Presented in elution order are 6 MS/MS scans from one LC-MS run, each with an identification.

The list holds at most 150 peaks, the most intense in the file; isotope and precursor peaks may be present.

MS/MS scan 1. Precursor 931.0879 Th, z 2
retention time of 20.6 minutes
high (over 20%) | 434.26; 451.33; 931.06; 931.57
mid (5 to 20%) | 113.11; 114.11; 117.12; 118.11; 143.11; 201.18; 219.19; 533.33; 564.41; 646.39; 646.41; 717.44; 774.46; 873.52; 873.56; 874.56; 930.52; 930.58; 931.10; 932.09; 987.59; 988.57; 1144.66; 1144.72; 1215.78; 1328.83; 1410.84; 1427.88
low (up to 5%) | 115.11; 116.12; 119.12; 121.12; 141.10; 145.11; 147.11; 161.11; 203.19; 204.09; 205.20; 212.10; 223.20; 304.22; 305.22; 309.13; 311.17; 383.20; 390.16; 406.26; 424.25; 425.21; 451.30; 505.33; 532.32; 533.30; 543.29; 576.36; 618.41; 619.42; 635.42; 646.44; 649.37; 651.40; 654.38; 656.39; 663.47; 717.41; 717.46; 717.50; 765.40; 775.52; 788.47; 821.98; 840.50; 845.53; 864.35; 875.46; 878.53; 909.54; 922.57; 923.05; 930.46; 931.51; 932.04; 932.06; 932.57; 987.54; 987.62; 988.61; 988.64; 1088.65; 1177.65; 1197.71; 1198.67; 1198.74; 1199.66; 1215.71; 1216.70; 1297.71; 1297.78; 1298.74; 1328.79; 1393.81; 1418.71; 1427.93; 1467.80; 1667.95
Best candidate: [+304.2054]-EVIAGVNPNVIK[+304.2054] (0.99)
Precursor error: +17.1 ppm; Share of listed intensity explained: 38%; Cleavages seen: 10 of 11; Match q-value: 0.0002; Order not shown by the fragments: P8-N9
Assigned peaks: 113.11 -> reporter, 114.11 -> reporter, 115.11 -> reporter, 116.12 -> reporter, 117.12 -> reporter, 118.11 -> reporter, 119.12 -> reporter, 121.12 -> reporter, 212.10 -> internal NP, 305.22 -> cleaved tag, 311.17 -> internal VNP, 406.26 -> a1, 424.25 -> internal PNVI, 434.26 -> b1, 451.33 -> y1, 505.33 -> a2, 533.33 -> b2, 564.41 -> y2, 618.41 -> a3, 646.41 -> b3, 646.44 -> y3-NH3, 656.39 -> y10-NH3++, 663.47 -> y3, 717.44 -> b4, 774.46 -> b5, 873.52 -> b6, 874.56 -> y5, 922.57 -> parent-NH3++, 987.59 -> b7, 988.61 -> y6, 1144.72 -> y8, 1198.67 -> b9, 1328.83 -> y10, 1393.81 -> b11-NH3, 1410.84 -> b11, 1427.88 -> y11

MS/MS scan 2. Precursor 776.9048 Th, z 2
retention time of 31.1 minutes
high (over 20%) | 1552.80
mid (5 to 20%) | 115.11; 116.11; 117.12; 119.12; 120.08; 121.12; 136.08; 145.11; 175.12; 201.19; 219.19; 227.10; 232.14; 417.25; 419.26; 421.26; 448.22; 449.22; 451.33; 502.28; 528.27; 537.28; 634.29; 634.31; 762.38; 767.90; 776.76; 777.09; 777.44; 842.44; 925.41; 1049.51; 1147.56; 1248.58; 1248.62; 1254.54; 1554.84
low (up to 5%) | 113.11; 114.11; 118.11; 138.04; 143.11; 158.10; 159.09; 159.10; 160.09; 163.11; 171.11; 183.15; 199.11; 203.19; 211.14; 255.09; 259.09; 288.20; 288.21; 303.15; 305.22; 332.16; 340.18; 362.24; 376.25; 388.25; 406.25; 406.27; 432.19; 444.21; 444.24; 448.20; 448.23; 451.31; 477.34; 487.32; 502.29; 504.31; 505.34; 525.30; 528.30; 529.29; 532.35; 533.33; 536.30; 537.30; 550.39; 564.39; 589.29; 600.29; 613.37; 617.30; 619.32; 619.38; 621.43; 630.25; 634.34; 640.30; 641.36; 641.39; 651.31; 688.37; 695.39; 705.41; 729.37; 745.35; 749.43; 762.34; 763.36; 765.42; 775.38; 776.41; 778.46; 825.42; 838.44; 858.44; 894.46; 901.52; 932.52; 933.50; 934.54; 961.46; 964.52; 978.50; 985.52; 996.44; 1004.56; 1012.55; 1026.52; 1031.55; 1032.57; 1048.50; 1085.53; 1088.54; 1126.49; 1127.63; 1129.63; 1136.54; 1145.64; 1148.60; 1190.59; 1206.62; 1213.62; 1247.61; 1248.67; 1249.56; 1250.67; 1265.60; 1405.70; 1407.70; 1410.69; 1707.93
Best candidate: [+304.2054]-TVSWWGDEIR (0.90)
Precursor error: -2.4 ppm; Share of listed intensity explained: 30%; Cleavages seen: 7 of 9; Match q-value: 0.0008; Order not shown by the fragments: G6-D7
Assigned peaks: 113.11 -> reporter, 114.11 -> reporter, 115.11 -> reporter, 116.11 -> reporter, 117.12 -> reporter, 118.11 -> reporter, 119.12 -> reporter, 121.12 -> reporter, 158.10 -> y1-NH3, 159.09 -> imm. W, 175.12 -> y1, 288.20 -> y2, 417.25 -> y3, 477.34 -> a2, 487.32 -> b2-H2O, 505.34 -> b2, 589.29 -> y5, 767.90 -> parent-H2O++, 961.46 -> y7, 964.52 -> b5, 1048.50 -> y8, 1136.54 -> b7, 1147.56 -> y9, 1247.61 -> b8-H2O, 1265.60 -> b8, 1552.80 -> parent

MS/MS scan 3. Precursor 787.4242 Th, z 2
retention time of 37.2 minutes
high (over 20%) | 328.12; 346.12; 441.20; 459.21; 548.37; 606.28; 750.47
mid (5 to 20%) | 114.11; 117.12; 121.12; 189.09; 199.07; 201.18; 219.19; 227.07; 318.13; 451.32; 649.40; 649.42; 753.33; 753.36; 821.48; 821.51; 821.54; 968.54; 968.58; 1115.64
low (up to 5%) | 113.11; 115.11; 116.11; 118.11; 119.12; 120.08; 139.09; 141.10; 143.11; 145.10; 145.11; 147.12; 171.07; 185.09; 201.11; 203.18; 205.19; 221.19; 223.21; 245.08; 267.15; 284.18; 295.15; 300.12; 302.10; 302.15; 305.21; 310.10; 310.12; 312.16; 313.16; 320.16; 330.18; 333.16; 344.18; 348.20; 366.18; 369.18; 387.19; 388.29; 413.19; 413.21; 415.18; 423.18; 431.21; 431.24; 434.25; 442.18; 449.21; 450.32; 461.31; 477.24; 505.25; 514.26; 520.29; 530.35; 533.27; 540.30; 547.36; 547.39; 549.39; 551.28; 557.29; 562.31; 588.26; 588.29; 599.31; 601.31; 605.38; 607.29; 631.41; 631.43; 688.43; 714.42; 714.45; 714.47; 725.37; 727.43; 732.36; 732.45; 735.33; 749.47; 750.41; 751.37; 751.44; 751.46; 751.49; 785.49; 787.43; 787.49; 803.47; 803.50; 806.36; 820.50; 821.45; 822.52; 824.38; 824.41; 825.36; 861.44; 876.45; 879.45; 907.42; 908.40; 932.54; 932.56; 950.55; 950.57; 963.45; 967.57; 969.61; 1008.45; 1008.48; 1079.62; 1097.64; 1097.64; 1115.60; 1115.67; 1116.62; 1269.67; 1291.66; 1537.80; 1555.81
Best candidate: [+42.0106]-SDTLFFATTPK[+304.2054] (0.99)
Precursor error: -0.2 ppm; Share of listed intensity explained: 70%; Cleavages seen: 9 of 10; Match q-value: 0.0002; Protein's organism: Arachis hypogaea; Order not shown by the fragments: S1-D2
Assigned peaks: 113.11 -> reporter, 114.11 -> reporter, 115.11 -> reporter, 116.11 -> reporter, 117.12 -> reporter, 118.11 -> reporter, 119.12 -> reporter, 121.12 -> reporter, 227.07 -> b2-H2O, 245.08 -> b2, 305.21 -> cleaved tag, 318.13 -> a3, 320.16 -> internal FAT, 328.12 -> b3-H2O, 346.12 -> b3, 366.18 -> internal FFA, 431.21 -> a4, 441.20 -> b4-H2O, 451.32 -> y1, 459.21 -> b4, 477.24 -> internal DTLF, 548.37 -> y2, 588.26 -> b5-H2O, 606.28 -> b5, 631.41 -> y3-H2O, 649.42 -> y3, 732.45 -> y4-H2O, 735.33 -> b6-H2O, 750.47 -> y4, 753.36 -> b6, 803.50 -> y5-H2O, 806.36 -> b7-H2O, 821.51 -> y5, 824.38 -> b7, 907.42 -> b8-H2O, 950.57 -> y6-H2O, 968.58 -> y6, 1008.48 -> b9-H2O, 1097.64 -> y7-H2O, 1115.64 -> y7

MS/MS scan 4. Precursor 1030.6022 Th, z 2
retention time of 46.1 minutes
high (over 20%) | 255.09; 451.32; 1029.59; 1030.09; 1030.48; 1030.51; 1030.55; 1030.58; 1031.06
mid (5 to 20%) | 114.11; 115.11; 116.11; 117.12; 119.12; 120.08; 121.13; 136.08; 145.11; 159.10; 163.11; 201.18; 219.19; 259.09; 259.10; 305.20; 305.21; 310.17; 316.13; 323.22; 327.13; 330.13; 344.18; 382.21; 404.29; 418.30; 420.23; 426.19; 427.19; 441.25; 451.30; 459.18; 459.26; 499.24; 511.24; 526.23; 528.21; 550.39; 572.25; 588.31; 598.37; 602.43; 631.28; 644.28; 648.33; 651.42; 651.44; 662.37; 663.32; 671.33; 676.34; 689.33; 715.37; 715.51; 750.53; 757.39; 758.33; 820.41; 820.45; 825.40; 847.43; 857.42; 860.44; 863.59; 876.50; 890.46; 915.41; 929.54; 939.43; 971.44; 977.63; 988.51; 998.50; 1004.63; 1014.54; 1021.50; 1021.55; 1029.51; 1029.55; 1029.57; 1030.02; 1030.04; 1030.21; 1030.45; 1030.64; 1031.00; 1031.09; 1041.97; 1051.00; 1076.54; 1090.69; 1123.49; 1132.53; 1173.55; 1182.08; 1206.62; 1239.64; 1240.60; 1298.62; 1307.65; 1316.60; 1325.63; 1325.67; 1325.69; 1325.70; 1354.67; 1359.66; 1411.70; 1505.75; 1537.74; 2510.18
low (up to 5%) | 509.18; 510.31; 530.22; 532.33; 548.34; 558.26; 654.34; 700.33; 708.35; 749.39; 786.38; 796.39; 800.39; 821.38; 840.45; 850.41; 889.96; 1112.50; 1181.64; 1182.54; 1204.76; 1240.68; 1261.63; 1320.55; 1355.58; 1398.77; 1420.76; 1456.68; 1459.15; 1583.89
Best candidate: [+304.2054]-DIESAYWELVVK[+304.2054] (0.90)
Precursor error: +21.7 ppm; Share of listed intensity explained: 14%; Cleavages seen: 8 of 11; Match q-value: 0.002; Protein's organism: Arachis hypogaea; Order not shown by the fragments: I2-E3, Y6-E8
Assigned peaks: 114.11 -> reporter, 115.11 -> reporter, 116.11 -> reporter, 117.12 -> reporter, 119.12 -> reporter, 136.08 -> imm. Y, 305.21 -> cleaved tag, 420.23 -> b1, 451.32 -> y1, 550.39 -> y2, 662.37 -> b3, 749.39 -> b4, 820.45 -> b5, 1030.58 -> parent++, 1298.62 -> b8, 1411.70 -> b9

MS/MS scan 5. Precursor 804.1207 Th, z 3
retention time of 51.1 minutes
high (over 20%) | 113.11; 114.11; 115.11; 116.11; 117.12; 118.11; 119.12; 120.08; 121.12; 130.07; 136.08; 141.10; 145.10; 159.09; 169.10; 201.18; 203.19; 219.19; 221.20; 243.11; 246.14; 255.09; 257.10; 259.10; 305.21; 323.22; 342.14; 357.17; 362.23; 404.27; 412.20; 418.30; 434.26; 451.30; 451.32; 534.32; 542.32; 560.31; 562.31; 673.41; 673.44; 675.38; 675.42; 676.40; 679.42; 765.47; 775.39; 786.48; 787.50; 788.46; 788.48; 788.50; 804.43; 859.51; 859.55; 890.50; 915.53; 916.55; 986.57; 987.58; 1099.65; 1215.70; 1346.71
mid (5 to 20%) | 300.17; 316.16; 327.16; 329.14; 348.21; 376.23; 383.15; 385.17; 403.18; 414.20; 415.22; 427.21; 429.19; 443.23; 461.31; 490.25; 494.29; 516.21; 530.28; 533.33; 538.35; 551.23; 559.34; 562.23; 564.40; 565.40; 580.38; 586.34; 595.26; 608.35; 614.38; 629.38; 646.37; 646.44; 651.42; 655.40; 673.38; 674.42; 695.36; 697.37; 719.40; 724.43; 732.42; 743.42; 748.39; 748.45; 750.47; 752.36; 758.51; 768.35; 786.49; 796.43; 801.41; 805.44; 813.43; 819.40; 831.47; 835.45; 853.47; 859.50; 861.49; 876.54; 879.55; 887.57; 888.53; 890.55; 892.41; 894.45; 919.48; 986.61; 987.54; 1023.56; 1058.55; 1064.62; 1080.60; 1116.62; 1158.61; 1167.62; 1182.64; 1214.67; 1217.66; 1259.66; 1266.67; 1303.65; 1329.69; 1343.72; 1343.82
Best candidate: [+304.2054]-EQILAQETEWLNSIK[+304.2054] (0.99)
Precursor error: +1.6 ppm; Share of listed intensity explained: 28%; Cleavages seen: 11 of 14; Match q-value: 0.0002; Protein's organism: Arachis hypogaea; Order not shown by the fragments: W10-L11, N12-S13
Assigned peaks: 113.11 -> reporter, 114.11 -> reporter, 115.11 -> reporter, 116.11 -> reporter, 117.12 -> reporter, 118.11 -> reporter, 119.12 -> reporter, 121.12 -> reporter, 159.09 -> imm. W, 305.21 -> cleaved tag, 329.14 -> internal AQE, 434.26 -> b1, 451.32 -> y1, 534.32 -> a2, 562.31 -> b2, 564.40 -> y2, 565.40 -> y2 isotope, 748.45 -> y4-NH3, 765.47 -> y4, 788.48 -> b4, 859.51 -> b5, 987.58 -> b6, 1116.62 -> b7, 1217.66 -> b8, 1329.69 -> b9-NH3, 1346.71 -> b9

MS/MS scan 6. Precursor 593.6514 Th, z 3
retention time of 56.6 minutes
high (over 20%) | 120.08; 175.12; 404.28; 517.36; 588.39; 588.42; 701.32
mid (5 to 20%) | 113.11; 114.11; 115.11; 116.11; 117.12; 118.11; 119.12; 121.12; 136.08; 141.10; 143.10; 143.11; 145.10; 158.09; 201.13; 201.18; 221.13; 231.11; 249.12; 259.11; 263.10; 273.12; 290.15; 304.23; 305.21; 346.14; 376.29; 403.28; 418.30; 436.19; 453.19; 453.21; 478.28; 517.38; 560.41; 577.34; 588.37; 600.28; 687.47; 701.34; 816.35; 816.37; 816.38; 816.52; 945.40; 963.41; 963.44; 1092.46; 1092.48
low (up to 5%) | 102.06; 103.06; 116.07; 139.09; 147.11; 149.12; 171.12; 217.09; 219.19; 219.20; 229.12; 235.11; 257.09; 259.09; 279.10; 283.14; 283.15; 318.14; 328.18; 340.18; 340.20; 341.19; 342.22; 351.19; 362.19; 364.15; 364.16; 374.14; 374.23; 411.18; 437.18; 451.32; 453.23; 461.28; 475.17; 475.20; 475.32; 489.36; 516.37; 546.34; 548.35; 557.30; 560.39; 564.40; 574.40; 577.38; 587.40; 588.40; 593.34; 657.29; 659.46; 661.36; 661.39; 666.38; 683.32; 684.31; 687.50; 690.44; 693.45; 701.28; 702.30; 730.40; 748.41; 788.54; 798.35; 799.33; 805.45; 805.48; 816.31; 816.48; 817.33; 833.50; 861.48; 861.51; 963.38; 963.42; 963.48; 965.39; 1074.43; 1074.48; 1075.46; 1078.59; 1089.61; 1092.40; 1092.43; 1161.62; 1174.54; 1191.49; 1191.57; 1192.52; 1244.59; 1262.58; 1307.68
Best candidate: [+304.2054]-VIAVEFDTFYDR (0.99)
Precursor error: +7.3 ppm; Share of listed intensity explained: 51%; Cleavages seen: 11 of 11; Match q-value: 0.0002; Protein's organism: Arachis hypogaea; Order not shown by the fragments: none
Assigned peaks: 113.11 -> reporter, 114.11 -> reporter, 115.11 -> reporter, 116.11 -> reporter, 117.12 -> reporter, 118.11 -> reporter, 119.12 -> reporter, 121.12 -> reporter, 136.08 -> imm. Y, 158.09 -> y1-NH3, 175.12 -> y1, 229.12 -> internal VE, 235.11 -> internal FD-CO, 263.10 -> internal FD, 273.12 -> y2-NH3, 290.15 -> y2, 305.21 -> cleaved tag, 346.14 -> internal FDT-H2O, 364.15 -> internal FDT, 376.29 -> a1, 404.28 -> b1, 436.19 -> y3-NH3, 437.18 -> y3-NH3 isotope, 453.21 -> y3, 517.36 -> b2, 560.41 -> a3, 588.39 -> b3, 600.28 -> y4, 683.32 -> y5-H2O, 687.47 -> b4, 701.32 -> y5, 798.35 -> y6-H2O, 799.33 -> y6-NH3, 816.35 -> y6, 816.52 -> b5, 945.40 -> y7-H2O, 963.42 -> y7, 1074.43 -> y8-H2O, 1078.59 -> b7, 1092.46 -> y8, 1161.62 -> b8-H2O, 1262.58 -> y10

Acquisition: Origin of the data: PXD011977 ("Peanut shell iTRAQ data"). Species sampled: Arachis hypogaea. Experimental condition: run type: fraction series; material: shell; extract: high-pH reversed-phase peptide fraction; itraq channels: mixed treatment conditions. Proteins were cut into peptides with trypsin. These spectra were measured on TripleTOF 5600.